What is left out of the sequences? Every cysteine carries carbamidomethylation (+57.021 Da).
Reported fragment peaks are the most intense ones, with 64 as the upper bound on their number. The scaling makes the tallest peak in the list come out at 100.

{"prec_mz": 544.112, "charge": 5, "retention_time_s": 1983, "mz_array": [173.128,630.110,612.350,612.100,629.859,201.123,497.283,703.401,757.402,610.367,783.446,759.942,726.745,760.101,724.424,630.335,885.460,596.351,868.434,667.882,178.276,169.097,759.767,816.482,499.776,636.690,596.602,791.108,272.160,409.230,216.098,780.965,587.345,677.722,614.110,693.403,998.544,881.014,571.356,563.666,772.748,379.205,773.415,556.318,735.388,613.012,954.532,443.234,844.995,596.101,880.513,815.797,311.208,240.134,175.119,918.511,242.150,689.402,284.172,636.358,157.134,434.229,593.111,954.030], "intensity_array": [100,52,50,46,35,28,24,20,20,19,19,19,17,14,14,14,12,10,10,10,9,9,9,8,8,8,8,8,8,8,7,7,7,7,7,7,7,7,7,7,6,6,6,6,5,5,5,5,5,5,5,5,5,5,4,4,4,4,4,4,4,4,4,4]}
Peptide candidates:
#1 SIAPAVFGHEAVKKGILLQM(ox)LGGVHK [near certain]
PTMs: oxidation on M20; Chemical formula: C124H206N34O32S; Calculated mass: 2715.5258 Da; Share of listed intensity explained: 42%; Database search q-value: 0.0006; From protein: DNA replication licensing factor MCM6 (MCM6, P53091); Residues: 532-557; Neutral mass: 2715.524 Da; Order taken from the database: S1-I2, A5-V6, G8-I16, G23-V24, H25-K26
Assigned peaks: a2 (173.128), b2 (201.123), int APA (240.134), b3 (272.160), y2 (284.172), y7++ (379.205), y8++ (443.234), y5 (497.283), y9++ (499.776), y10++ (556.318), y6 (610.367), y19+++ (677.722), y7-CH4SO (693.403), y20+++ (726.745), y7 (757.402), b22+++ (759.767), b22+++ iso1 (760.101), y22+++ (783.446), y23+++ (815.797), y8-NH3 (868.434), y8 (885.460), y9 (998.544)

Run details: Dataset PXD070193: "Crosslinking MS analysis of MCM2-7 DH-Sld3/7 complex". The sample was taken from Saccharomyces cerevisiae. The proteins were cleaved with trypsin. For these measurements the instrument was Orbitrap Fusion Lumos.